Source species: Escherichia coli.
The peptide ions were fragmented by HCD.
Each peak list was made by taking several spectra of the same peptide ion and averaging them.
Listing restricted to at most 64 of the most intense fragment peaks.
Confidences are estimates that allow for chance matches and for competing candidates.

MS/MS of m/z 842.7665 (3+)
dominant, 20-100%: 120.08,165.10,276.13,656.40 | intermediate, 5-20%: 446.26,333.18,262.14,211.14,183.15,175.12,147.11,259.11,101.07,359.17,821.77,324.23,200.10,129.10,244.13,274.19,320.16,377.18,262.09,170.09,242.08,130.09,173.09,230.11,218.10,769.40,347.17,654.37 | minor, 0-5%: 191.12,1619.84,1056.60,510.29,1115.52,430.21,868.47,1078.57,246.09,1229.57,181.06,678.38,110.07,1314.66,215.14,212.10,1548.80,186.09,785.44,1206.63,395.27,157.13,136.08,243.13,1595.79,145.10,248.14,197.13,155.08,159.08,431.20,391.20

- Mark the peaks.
  147.11 is y1 +K | 262.14 is y2 +D | 333.18 is y3 +A | 446.26 is y4 +L | 656.40 is y6 +PI | 785.44 is y7 +E | 1056.60 is y10 +SAL | 1548.80 is y14 | 1619.84 is y15 +A | 276.13 is b2 +FQ | 377.18 is b3 +T | 1115.52 is b10 | 1229.57 is b11 +N | 129.10 is y1-H2O | 130.09 is y1-NH3 | 244.13 is y2-H2O | 259.11 is b2-NH3 | 359.17 is b3-H2O | 430.21 is b4-H2O | 431.20 is b4-NH3 | 248.14 is a2 | 145.10 is internal TA-CO | 155.08 is internal TA-H2O | 159.08 is internal SA | 173.09 is internal TA | 183.15 is internal PI-CO | 200.10 is internal AQ | 211.14 is internal PI | 212.10 is internal QT-H2O | 215.14 is internal LE-CO | 230.11 is internal QT | 243.13 is internal LE | 320.16 is internal TAF | 324.23 is internal PIL | 347.17 is internal FAQ | 391.20 is internal TAFA | 395.27 is internal PILA | 510.29 is internal PILAD | 101.07 is Q immonium | 120.08 is F immonium

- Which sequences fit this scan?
    FQTAFAQLADNLQSALEPILADK with a sodium ion in place of a proton (+21.982 Da) (unlocalised) (prob. 99%)

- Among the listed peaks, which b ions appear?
  b2, b3, b10 and b11.

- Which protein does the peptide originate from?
  Cytidine deaminase (cdd, P0ABF6), residues 5 to 27.

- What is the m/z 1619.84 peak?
  m/z 1619.84 is y15: the last 15 residues (ADNLQSALEPILADK), charge 1+.